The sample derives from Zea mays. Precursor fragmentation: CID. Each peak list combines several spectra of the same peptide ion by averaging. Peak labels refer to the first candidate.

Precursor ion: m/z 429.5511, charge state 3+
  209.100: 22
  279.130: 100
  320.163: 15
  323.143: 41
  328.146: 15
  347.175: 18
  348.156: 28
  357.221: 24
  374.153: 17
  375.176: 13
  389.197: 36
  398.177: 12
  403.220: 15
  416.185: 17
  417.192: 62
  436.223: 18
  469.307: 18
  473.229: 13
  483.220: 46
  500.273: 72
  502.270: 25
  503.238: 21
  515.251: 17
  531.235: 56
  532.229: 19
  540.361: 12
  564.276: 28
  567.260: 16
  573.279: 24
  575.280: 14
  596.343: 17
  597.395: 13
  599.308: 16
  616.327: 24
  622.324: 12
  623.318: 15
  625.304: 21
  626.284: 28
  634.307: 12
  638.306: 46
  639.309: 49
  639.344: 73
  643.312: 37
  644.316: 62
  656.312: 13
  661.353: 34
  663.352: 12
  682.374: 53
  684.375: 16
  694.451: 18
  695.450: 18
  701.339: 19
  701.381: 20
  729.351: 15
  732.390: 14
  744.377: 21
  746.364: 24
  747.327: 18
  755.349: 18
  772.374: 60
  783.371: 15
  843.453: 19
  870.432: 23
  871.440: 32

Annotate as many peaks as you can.
279.130: y2, 416.185: y3, 515.251: y4, 643.312: y5, 870.432: y7, 209.100: b2, 417.192: b4, 531.235: b5, 644.316: b6, 772.374: b7, 871.440: b8, 436.223: b8++, 398.177: y3-H2O, 626.284: y5-NH3, 755.349: b7-NH3, 389.197: a4, 503.238: a5, 616.327: a6, 744.377: a7, 843.453: a8, 323.143: int AHN

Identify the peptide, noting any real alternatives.
AHAHNLQVHPY
Probability correct: 99%

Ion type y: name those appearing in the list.
y2, y3, y4, y5 and y7.

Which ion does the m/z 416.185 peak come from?
The ion y3 gives the peak at m/z 416.185; it corresponds to the last 3 residues (HPY), charge 1+.

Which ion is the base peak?
At m/z 279.130: y2, corresponding to the last 2 residues (PY), charge 1+.

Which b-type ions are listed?
b2, b4, b5, b6, b7 and b8.